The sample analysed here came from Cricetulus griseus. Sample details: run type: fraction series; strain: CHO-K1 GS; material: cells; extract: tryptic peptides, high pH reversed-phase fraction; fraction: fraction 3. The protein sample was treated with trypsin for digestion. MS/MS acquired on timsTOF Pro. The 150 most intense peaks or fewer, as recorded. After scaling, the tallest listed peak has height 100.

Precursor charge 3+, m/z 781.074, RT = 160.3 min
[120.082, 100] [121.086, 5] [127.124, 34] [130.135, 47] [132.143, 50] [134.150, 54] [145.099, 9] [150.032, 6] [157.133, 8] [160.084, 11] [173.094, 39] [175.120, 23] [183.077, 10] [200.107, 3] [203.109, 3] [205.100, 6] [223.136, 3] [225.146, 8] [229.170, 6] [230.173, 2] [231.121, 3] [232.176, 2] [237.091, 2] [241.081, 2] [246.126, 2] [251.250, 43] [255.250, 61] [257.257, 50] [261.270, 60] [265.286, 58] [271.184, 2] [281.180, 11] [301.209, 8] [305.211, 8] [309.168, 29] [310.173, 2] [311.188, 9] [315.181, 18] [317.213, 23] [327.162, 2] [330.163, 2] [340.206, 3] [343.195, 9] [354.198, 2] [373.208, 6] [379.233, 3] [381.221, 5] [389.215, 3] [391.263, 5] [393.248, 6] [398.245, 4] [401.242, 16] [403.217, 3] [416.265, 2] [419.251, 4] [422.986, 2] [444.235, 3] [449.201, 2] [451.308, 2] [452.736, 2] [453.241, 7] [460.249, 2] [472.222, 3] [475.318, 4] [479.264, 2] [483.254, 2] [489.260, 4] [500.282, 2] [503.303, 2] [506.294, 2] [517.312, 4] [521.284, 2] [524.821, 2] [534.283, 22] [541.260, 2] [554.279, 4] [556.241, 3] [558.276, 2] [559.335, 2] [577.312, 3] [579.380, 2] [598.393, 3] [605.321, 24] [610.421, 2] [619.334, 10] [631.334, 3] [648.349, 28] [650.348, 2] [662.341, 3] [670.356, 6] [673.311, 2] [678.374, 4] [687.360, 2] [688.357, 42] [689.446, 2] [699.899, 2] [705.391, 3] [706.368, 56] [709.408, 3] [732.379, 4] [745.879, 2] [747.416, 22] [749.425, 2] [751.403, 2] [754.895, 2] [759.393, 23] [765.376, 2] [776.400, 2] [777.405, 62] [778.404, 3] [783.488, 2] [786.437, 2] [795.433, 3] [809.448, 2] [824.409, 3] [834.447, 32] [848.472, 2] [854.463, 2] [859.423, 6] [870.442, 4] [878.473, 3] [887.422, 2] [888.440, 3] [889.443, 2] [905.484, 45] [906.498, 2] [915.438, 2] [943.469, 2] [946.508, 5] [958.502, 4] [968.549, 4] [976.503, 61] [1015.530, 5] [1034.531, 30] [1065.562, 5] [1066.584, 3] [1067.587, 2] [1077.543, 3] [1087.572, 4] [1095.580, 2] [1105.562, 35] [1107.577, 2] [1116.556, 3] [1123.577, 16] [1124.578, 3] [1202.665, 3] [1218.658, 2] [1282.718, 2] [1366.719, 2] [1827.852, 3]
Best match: (tmtpro)-NDATAQAFLAEASVMTQLR (very strong, 99%)
Modified residues: a TMTpro tag on the N-terminus | Explained intensity: 54% | Backbone bonds with an ion: 16 of 18 | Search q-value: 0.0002 | Measured neutral mass: 2340.200 Da | Stretches of unproven order: Q6-A7, Q17-L18
Peak annotations: {"120.082": "F immonium", "121.086": "F immonium isotope", "127.124": "reporter", "130.135": "reporter", "132.143": "reporter", "134.150": "reporter", "175.120": "y1", "343.195": "internal TQL", "391.263": "a1", "416.265": "y3", "419.251": "b1", "444.235": "y8-H2O 2+", "453.241": "y8 2+", "500.282": "y4-NH3", "506.294": "a2", "517.312": "y4", "534.283": "b2", "605.321": "b3", "648.349": "y5", "678.374": "a4", "688.357": "b4-H2O", "706.368": "b4", "747.416": "y6", "759.393": "b5-H2O", "777.405": "b5", "778.404": "b5 isotope", "834.447": "y7", "888.440": "b6-NH3", "889.443": "b6-NH3 isotope", "905.484": "y8", "958.502": "b7-H2O", "976.503": "b7", "1034.531": "y9", "1087.572": "y10-H2O", "1095.580": "a8", "1105.562": "y10", "1123.577": "b8", "1124.578": "b8 isotope", "1218.658": "y11"}